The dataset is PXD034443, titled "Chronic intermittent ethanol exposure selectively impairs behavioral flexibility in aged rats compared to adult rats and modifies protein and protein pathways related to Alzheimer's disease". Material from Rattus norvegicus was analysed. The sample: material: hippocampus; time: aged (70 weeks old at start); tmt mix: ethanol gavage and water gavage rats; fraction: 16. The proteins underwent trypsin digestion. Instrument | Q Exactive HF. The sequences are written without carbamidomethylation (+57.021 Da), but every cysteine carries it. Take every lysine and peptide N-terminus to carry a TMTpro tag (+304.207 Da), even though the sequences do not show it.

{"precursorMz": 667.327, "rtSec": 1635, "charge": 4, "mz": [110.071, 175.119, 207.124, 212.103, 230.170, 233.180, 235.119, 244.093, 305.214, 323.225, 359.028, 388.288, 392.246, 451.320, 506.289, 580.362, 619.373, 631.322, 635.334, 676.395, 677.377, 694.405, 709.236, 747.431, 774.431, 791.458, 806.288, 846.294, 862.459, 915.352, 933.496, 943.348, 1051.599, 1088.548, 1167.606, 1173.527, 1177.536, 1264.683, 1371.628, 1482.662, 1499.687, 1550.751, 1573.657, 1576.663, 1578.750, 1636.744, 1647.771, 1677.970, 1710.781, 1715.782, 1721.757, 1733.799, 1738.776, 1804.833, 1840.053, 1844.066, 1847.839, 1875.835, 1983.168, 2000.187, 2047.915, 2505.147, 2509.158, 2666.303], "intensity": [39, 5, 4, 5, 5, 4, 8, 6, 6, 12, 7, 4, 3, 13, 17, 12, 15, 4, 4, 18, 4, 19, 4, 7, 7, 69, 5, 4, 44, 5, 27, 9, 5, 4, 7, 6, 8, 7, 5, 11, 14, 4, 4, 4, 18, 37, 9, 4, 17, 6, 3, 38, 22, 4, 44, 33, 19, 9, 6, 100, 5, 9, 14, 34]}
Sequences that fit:
#1 SNLGADAPHQN[-17.0265]GECHPNEK - 0.55
#2 SNLGADAPHQ[-17.0265]NGECHPNEK - 0.15
#3 none of these - 0.30
Fragment assignments, taking the likeliest candidate:
ion	m/z
y4+	791.46
b6+	862.46
immonium H	110.07
y12+	1733.80
y11+	1636.74
p+	2666.30
b7+	933.50
b14+	1738.78
a15+	1847.84
y3+	694.41
b4+	676.40
b13+	1578.75
a14+	1710.78
b2+	506.29
b3+	619.37
y10+	1499.69
y1+	451.32
y2+	580.36
y10-NH3+	1482.66
b15+	1875.84
internal PH	235.12
b9+	1167.61
b5+	747.43
y4-NH3+	774.43
cleaved tag	305.21
internal NE	244.09
y12-H2O+	1715.78
y16+	2047.92
y9+	1371.63
internal PN	212.10
y3-NH3+	677.38
y13+	1804.83
internal PH-CO	207.12
a13+	1550.75
y6+	1088.55
b1+	392.25
b14-NH3+	1721.76